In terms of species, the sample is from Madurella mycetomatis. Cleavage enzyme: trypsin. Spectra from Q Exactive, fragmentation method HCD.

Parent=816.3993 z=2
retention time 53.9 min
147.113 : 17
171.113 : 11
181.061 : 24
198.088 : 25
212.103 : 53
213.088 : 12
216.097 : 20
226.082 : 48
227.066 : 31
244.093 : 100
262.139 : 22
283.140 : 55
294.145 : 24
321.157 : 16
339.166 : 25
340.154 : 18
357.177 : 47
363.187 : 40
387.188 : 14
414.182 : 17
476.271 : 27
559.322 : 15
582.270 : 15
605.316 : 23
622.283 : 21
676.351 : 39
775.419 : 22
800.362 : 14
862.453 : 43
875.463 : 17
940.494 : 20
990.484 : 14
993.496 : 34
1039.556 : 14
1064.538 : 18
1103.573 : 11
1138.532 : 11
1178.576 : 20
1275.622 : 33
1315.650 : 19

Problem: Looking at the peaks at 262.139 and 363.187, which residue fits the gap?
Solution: The separation is 101.048, consistent with threonine (T) at residue mass 101.048.

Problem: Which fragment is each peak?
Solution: 147.113 y1 | 262.139 y2 | 363.187 y3 | 476.271 y4 | 605.316 y5 | 676.351 y6 | 775.419 y7 | 862.453 y8 | 993.496 y9 | 1064.538 y10 | 1178.576 y11 | 1275.622 y12 | 244.093 b2 | 357.177 b3 | 226.082 b2-H2O | 227.066 b2-NH3 | 339.166 b3-H2O | 340.154 b3-NH3 | 622.283 b6-NH3 | 1138.532 b11-H2O | 216.097 a2 | 171.113 internal-VA | 212.103 internal-PN | 283.140 internal-PNA | 387.188 internal-SVAE | 414.182 internal-PNAM

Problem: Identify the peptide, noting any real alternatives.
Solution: QDLPNAMSVAEITDK [very high]

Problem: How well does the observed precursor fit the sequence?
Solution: Computed m/z 816.4009, giving -2.0 ppm error.